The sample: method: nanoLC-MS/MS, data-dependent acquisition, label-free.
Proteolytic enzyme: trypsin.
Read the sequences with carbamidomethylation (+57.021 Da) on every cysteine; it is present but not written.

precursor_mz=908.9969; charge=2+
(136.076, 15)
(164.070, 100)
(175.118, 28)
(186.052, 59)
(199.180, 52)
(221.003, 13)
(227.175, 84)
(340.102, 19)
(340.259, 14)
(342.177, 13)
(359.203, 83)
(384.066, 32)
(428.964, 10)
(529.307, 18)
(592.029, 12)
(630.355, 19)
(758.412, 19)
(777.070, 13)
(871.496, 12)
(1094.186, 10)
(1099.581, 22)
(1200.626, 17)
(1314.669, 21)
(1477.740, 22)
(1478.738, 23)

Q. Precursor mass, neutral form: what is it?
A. The neutral mass is 1815.979 Da, from (m/z − 1.00728) × 2.

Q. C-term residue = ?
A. Arginine (R)

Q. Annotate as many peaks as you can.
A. {"175.118": "y1", "359.203": "y3", "529.307": "y5", "630.355": "y6", "758.412": "y7", "871.496": "y8", "1099.581": "y10", "1200.626": "y11", "1314.669": "y12", "1477.740": "y13", "227.175": "b2", "340.259": "b3", "342.177": "y3-17", "199.180": "a2", "136.076": "imm(Y)", "1478.738": "y13 M+1"}

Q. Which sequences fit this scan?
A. LLIYNTNNLQTGIPSR - almost certain

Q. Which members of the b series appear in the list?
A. b2 and b3.

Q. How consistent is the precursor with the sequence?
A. The error is -2.8 ppm, given a calculated m/z of 908.9994.

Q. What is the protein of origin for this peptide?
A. Ig-like domain-containing protein (A0ABK0L1F1), residues 49 to 64; the same sequence is also encoded elsewhere (other genes: 3).